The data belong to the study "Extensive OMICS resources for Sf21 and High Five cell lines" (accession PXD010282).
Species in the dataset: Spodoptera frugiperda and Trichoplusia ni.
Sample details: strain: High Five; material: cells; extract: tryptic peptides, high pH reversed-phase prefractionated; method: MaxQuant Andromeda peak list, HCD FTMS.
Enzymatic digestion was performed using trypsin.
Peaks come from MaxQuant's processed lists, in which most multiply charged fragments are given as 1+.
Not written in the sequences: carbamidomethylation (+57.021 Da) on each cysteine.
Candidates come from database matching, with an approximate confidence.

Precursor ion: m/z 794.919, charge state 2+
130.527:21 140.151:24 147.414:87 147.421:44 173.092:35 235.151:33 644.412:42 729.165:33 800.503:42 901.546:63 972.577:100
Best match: TANSDQATGVEIVRK (90%)
Calculated monoisotopic mass: 1587.8216 Da
Explained intensity: 54%
Bonds covered: 5 of 14
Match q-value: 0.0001
Precursor neutral mass: 1587.823 Da
Fragment matches: y9+ = 972.58, y8+ = 901.55, y7+ = 800.50, y5+ = 644.41, b2+ = 173.09